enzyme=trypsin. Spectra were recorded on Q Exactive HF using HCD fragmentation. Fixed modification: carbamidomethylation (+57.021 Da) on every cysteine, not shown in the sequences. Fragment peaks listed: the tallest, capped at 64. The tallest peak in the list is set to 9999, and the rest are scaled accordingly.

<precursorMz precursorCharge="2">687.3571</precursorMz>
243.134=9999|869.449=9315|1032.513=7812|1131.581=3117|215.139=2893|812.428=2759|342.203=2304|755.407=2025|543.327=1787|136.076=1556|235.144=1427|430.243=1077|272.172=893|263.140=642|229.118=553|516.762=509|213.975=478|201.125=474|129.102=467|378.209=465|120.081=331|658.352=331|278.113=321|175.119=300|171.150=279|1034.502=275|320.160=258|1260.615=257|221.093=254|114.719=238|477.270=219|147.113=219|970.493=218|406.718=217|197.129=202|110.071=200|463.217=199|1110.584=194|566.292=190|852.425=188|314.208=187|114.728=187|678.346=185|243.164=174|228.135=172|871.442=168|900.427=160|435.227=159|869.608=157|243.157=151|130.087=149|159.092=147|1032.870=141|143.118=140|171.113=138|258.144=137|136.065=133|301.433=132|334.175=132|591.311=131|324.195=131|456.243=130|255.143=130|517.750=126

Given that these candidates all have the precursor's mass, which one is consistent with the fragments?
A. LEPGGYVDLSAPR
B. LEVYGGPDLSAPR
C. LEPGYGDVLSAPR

B, sequence LEVYGGPDLSAPR. Per candidate, the matched b and y ions number 9 for A, 18 for B and 8 for C.

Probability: 99%
Fragment annotation:
* 136.076 = immonium Y
* 175.119 = y1+
* 201.125 = internal-LS
* 215.139 = a2+
* 221.093 = internal-YG
* 229.118 = internal-EV
* 235.144 = internal-VY-CO
* 243.134 = b2+
* 255.143 = y2-NH3+
* 263.140 = internal-VY
* 272.172 = y2+
* 278.113 = internal-YGG
* 314.208 = a3+
* 320.160 = internal-VYG
* 324.195 = b3-H2O+
* 342.203 = b3+
* 378.209 = y7++
* 406.718 = y8++
* 430.243 = y4+
* 435.227 = y9++
* 516.762 = y10++
* 543.327 = y5+
* 566.292 = y11++
* 658.352 = y6+
* 678.346 = parent-H2O++
* 755.407 = y7+
* 812.428 = y8+
* 852.425 = y9-NH3+
* 869.449 = y9+
* 1032.513 = y10+
* 1131.581 = y11+
* 1260.615 = y12+